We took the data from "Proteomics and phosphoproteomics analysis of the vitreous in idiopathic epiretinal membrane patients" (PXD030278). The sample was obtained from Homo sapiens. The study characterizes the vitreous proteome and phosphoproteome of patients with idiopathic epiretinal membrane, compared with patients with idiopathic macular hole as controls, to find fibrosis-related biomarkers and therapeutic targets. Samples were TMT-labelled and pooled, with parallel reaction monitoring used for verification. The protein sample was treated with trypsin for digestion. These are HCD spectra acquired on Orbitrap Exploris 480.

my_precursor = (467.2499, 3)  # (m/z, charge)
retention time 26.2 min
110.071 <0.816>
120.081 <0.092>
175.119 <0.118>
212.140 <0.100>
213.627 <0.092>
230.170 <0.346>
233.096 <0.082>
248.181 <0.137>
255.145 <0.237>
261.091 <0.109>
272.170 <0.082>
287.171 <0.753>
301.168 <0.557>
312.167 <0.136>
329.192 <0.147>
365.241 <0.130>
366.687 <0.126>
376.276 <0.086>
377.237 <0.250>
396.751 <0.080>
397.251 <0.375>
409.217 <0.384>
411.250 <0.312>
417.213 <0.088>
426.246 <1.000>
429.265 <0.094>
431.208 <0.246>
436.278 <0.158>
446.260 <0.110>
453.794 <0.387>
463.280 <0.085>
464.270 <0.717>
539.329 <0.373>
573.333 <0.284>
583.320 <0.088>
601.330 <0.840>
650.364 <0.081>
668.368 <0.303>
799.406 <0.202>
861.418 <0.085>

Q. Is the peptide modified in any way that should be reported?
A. Yes. Present: a TMT 6/10/11-plex tag on the N-terminus.

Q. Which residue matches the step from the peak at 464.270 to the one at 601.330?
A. Between the peaks lies a gap of 137.060, matching histidine (H), for which the residue mass is 137.059.

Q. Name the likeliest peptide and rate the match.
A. [+229.1629]-FSHMELPGPR
Reliability: very high

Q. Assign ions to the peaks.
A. 175.119 y1; 272.170 y2; 329.192 y3; 426.246 y4; 213.627 y4(2+); 539.329 y5; 668.368 y6; 799.406 y7; 377.237 b1; 464.270 b2; 601.330 b3; 301.168 b3(2+); 366.687 b4(2+); 861.418 b5; 431.208 b5(2+); 255.145 y2-NH3; 312.167 y3-NH3; 409.217 y4-NH3; 650.364 y6-H2O; 446.260 b2-H2O; 583.320 b3-H2O; 436.278 a2; 573.333 a3; 233.096 int ME-CO; 261.091 int ME; 110.071 immonium H; 120.081 immonium F; 230.170 whole tag